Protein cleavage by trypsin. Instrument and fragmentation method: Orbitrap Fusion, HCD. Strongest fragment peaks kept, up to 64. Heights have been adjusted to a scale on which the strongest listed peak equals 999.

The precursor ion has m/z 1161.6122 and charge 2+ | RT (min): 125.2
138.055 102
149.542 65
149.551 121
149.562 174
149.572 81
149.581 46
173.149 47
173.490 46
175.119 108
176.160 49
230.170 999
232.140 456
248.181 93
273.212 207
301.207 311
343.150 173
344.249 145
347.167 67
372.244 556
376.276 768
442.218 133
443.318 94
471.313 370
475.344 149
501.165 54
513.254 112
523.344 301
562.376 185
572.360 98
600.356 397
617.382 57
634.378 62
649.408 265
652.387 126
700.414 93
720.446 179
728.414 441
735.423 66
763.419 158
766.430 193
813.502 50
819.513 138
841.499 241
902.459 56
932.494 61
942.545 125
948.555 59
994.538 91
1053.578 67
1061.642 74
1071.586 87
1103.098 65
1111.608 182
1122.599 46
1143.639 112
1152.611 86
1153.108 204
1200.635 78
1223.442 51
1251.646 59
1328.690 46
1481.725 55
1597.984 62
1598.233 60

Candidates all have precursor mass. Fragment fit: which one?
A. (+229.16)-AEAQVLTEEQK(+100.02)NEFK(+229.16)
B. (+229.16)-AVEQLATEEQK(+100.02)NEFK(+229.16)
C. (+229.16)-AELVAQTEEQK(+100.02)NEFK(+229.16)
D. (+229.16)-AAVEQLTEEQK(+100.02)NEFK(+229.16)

Candidate D, (+229.16)-AAVEQLTEEQK(+100.02)NEFK(+229.16). Matching b and y ions: 15 for A, 14 for B, 14 for C and 18 for D.

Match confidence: very likely
Matched peaks:
ion	m/z
y1	376.276
y2	523.344
y3	652.387
y4	766.430
y5	994.538
y6	1122.599
y7	1251.646
y9	1481.725
b1	301.207
b2	372.244
b3	471.313
b4	600.356
b5	728.414
b6	841.499
b7	942.545
b8	1071.586
b9	1200.635
b10	1328.690
y3-H2O	634.378
b8-H2O	1053.578
a1	273.212
a2	344.249
a3	443.318
a4	572.360
a5	700.414
a6	813.502
p-H2O++	1152.611
p-NH3++	1153.108
cleaved tag	230.170